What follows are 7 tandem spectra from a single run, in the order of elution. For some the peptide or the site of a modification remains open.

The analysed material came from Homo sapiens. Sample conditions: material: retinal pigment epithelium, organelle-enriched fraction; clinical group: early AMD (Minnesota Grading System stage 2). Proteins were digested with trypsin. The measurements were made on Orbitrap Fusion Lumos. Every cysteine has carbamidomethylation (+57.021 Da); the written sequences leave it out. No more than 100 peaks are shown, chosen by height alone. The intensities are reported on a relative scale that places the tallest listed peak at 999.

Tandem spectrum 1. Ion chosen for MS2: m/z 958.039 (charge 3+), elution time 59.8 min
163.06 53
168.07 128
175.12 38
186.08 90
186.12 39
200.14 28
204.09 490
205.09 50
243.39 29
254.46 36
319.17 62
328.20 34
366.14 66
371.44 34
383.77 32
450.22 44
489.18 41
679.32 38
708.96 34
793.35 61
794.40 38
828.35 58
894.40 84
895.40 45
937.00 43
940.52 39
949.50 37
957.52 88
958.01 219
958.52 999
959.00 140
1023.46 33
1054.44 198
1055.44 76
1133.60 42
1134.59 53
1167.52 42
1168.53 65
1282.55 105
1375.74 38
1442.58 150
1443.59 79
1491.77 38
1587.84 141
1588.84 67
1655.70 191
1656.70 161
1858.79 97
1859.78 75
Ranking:
  N(+1216.42)VCDICTDDLMGSR (fairly confident, 90%)
Marked peaks: 168.07 [ox HexNAc-2H2O], 175.12 [y1+], 186.08 [ox HexNAc-H2O], 186.12 [a2+], 204.09 [ox HexNAc], 205.09 [ox HexNAc iso1], 319.17 [y3+], 366.14 [ox HexHexNAc], 450.22 [y4+], 489.18 [b4+], 793.35 [y7+], 828.35 [Y0++], 894.40 [y8+], 1054.44 [y9+], 1055.44 [y9+ iso1], 1167.52 [y10+], 1282.55 [y11+], 1442.58 [y12+], 1443.59 [y12+ iso1], 1655.70 [Y0+], 1656.70 [Y0+ iso1], 1858.79 [Y1+], 1859.78 [Y1+ iso1]

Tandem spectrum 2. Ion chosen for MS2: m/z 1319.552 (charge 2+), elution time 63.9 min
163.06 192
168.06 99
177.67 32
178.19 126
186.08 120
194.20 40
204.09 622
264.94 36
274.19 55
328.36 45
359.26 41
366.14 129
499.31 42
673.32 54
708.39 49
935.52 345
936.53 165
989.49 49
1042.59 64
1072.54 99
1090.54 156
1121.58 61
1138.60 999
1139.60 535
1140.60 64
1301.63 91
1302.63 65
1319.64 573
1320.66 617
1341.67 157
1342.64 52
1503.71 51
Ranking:
  N(+1702.58)LSDFLVK (fairly confident, 90%)
Marked peaks: 168.06 [ox HexNAc-2H2O], 186.08 [ox HexNAc-H2O], 204.09 [ox HexNAc], 359.26 [y3+], 366.14 [ox HexHexNAc], 673.32 [b6-NH3+], 708.39 [y6+], 935.52 [Y0+], 936.53 [Y0+ iso1], 1138.60 [Y1+], 1139.60 [Y1+ iso1], 1140.60 [Y1+ iso2], 1341.67 [Y2+], 1503.71 [Y3+]

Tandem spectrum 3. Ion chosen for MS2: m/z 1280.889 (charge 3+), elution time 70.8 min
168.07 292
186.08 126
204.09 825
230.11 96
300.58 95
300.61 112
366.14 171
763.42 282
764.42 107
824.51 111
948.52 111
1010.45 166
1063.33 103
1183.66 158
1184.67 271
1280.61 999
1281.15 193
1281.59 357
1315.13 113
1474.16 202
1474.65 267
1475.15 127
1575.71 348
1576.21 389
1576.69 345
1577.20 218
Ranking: unidentified

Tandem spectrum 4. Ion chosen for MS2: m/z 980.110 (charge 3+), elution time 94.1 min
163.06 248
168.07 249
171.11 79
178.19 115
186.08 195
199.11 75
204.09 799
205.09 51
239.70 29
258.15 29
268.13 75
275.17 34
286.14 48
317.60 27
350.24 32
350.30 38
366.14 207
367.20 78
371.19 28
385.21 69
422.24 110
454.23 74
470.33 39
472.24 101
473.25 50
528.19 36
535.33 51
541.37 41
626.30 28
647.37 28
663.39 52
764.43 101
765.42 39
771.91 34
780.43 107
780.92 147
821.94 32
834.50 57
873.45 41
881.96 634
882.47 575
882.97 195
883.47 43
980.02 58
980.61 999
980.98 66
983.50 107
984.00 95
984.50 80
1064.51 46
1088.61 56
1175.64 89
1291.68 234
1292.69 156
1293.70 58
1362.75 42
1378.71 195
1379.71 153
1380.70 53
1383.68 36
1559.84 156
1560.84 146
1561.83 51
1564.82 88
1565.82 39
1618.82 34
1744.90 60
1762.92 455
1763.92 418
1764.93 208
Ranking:
  TPSVSPN(+1378.48)ITQLFQK (fairly confident, 90%)
Marked peaks: 168.07 [ox HexNAc-2H2O], 171.11 [a2+], 186.08 [ox HexNAc-H2O], 199.11 [b2+], 204.09 [ox HexNAc], 205.09 [ox HexNAc iso1], 258.15 [a3+], 268.13 [b3-H2O+], 275.17 [y2+], 286.14 [b3+], 366.14 [ox HexHexNAc], 367.20 [b4-H2O+], 371.19 [internal PSVS], 385.21 [b4+], 422.24 [y3+], 454.23 [b5-H2O+], 472.24 [b5+], 528.19 [ox Hex2HexNAc], 535.33 [y4+], 663.39 [y5+], 764.43 [y6+], 780.43 [Y0++], 780.92 [Y0++ iso1], 881.96 [Y1++], 882.47 [Y1++ iso1], 882.97 [Y1++ iso2], 883.47 [Y1++ iso3], 983.50 [Y2++], 984.00 [Y2++ iso1], 984.50 [Y2++ iso2], 1064.51 [Y3++], 1088.61 [y9+], 1175.64 [y10+], 1559.84 [Y0+], 1560.84 [Y0+ iso1], 1762.92 [Y1+], 1763.92 [Y1+ iso1], 1764.93 [Y1+ iso2]

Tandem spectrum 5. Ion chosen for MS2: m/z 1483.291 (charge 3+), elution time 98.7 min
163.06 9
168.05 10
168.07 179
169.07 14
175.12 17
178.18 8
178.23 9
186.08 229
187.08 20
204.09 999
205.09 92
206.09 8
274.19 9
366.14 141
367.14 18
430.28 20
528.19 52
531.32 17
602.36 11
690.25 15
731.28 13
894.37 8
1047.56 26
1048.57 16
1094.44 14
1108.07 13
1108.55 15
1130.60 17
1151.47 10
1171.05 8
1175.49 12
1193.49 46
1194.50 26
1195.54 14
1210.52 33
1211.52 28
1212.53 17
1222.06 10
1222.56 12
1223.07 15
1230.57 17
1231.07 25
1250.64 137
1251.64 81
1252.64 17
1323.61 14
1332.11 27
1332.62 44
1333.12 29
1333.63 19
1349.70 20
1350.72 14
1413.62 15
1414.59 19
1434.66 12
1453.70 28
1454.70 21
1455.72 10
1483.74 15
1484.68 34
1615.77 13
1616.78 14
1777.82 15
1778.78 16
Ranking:
  MNGTEGPNFYVPFSNATGVVR, carrying an N-glycan of composition HexNAc6Hex6 (+2190.793 Da) at an undetermined site (fairly confident, 90%)
Marked peaks: 168.07 [ox HexNAc-2H2O], 169.07 [ox HexNAc-2H2O iso1], 175.12 [y1+], 186.08 [ox HexNAc-H2O], 187.08 [ox HexNAc-H2O iso1], 204.09 [ox HexNAc], 205.09 [ox HexNAc iso1], 206.09 [ox HexNAc iso2], 366.14 [ox HexHexNAc], 367.14 [ox HexHexNAc iso1], 430.28 [y4+], 528.19 [ox Hex2HexNAc], 531.32 [y5+], 602.36 [y6+], 1047.56 [y10+], 1048.57 [y10+ iso1], 1094.44 [b10-NH3+], 1193.49 [b11-NH3+], 1194.50 [b11-NH3+ iso1], 1210.52 [b11+], 1211.52 [b11+ iso1], 1212.53 [b11+ iso2], 1230.57 [Y1++], 1231.07 [Y1++ iso1], 1332.11 [Y2++], 1332.62 [Y2++ iso1], 1333.12 [Y2++ iso2], 1333.63 [Y2++ iso3]

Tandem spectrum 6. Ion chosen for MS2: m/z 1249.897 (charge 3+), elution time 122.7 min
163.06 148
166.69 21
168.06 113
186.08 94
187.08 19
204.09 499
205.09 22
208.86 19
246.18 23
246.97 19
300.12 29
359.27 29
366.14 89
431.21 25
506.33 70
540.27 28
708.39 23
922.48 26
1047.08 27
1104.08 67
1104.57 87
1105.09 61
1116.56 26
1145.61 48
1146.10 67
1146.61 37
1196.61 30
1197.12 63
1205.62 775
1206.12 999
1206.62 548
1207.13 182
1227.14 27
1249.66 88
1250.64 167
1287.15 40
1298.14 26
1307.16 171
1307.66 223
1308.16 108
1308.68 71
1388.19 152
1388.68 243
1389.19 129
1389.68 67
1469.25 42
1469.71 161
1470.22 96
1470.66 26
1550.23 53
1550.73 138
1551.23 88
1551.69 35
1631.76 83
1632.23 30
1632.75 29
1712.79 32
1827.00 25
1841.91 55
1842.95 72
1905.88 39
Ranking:
  STEILQDLTDRN(+1540.53)ISDFLVK (fairly confident, 90%)
Marked peaks: 168.06 [ox HexNAc-2H2O], 186.08 [ox HexNAc-H2O], 187.08 [ox HexNAc-H2O iso1], 204.09 [ox HexNAc], 205.09 [ox HexNAc iso1], 246.18 [y2+], 300.12 [b3-H2O+], 359.27 [y3+], 366.14 [ox HexHexNAc], 431.21 [b4+], 506.33 [y4+], 708.39 [y6+], 1104.08 [Y0++], 1116.56 [b10+], 1205.62 [Y1++], 1206.12 [Y1++ iso1], 1206.62 [Y1++ iso2], 1207.13 [Y1++ iso3], 1307.16 [Y2++], 1307.66 [Y2++ iso1], 1308.16 [Y2++ iso2], 1388.19 [Y3++], 1388.68 [Y3++ iso1], 1389.19 [Y3++ iso2], 1389.68 [Y3++ iso3], 1550.23 [Y5++], 1550.73 [Y5++ iso1], 1551.23 [Y5++ iso2]

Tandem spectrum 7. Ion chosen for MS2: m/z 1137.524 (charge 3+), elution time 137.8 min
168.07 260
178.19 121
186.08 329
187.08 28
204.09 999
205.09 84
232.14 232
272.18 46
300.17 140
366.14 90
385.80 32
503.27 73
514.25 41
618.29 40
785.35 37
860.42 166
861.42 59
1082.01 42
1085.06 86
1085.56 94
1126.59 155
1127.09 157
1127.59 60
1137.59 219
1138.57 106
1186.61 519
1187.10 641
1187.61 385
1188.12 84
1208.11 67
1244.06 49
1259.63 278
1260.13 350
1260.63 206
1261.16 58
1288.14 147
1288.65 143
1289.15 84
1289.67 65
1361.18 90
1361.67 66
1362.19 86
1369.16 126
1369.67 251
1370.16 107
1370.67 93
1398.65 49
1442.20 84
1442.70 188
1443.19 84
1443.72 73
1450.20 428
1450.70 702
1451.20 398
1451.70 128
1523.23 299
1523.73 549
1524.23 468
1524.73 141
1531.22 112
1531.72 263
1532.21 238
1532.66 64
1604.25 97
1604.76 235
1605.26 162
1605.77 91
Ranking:
  LWLPVN(+1241.45)LTWADLEDRDGR (fairly confident, 90%)
Marked peaks: 168.07 [ox HexNAc-2H2O], 186.08 [ox HexNAc-H2O], 187.08 [ox HexNAc-H2O iso1], 204.09 [ox HexNAc], 205.09 [ox HexNAc iso1], 232.14 [y2+], 272.18 [a2+], 300.17 [b2+], 366.14 [ox HexHexNAc], 503.27 [y4+], 618.29 [y5+], 860.42 [y7+], 861.42 [y7+ iso1], 1085.06 [Y0++], 1085.56 [Y0++ iso1], 1186.61 [Y1++], 1187.10 [Y1++ iso1], 1187.61 [Y1++ iso2], 1188.12 [Y1++ iso3], 1259.63 [Y1+Fuc++], 1260.13 [Y1+Fuc++ iso1], 1260.63 [Y1+Fuc++ iso2], 1288.14 [Y2++], 1288.65 [Y2++ iso1], 1289.15 [Y2++ iso2], 1369.16 [Y3++], 1369.67 [Y3++ iso1], 1370.16 [Y3++ iso2], 1370.67 [Y3++ iso3], 1450.20 [Y4++], 1450.70 [Y4++ iso1], 1451.20 [Y4++ iso2], 1451.70 [Y4++ iso3], 1531.22 [Y5++], 1531.72 [Y5++ iso1], 1532.21 [Y5++ iso2]